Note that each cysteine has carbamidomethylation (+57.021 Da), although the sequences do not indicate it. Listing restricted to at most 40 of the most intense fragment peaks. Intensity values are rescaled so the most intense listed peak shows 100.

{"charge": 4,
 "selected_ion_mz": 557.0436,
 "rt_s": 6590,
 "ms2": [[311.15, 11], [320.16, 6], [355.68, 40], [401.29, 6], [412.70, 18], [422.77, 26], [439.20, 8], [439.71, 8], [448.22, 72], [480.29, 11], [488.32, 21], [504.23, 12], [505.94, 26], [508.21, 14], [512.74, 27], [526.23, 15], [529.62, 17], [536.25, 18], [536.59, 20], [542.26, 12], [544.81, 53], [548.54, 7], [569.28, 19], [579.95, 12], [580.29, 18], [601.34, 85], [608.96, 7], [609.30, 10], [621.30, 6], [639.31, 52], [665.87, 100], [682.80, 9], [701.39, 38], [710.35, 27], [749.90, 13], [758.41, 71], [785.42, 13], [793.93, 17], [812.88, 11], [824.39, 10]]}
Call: HSDVSLANAELEDSRISLLR
Assignment confidence: 99%
Modified residues: none | Formula: C93H157N29O34 | Monoisotopic mass: 2224.1448 Da | Explained intensity: 95% | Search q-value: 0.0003 | Protein's organism: Mus musculus | Measured neutral mass: 2224.145 Da
Interpreted peaks:
401.29 y3
488.32 y4
422.77 y7++
480.29 y8++
544.81 y9++
601.34 y10++
665.87 y11++
701.39 y12++
758.41 y13++
505.94 y13+++
793.93 y14++
529.62 y14+++
439.20 b4
526.23 b5
639.31 b6
320.16 b6++
710.35 b7
355.68 b7++
824.39 b8
412.70 b8++
448.22 b9++
512.74 b10++
569.28 b11++
812.88 b15++
542.26 b15+++
579.95 b16+++
608.96 b17+++
749.90 y13-NH3++
785.42 y14-NH3++
508.21 b5-H2O
621.30 b6-H2O
311.15 b6-H2O++
439.71 b9-NH3++
504.23 b10-NH3++
682.80 b13-NH3++
580.29 b16+++ iso1
609.30 b17+++ iso1

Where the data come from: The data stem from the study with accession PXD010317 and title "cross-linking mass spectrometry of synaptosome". Sample origin: Mus musculus. Digestion protease: trypsin. Recorded with CID fragmentation (instrument: LTQ Orbitrap Elite).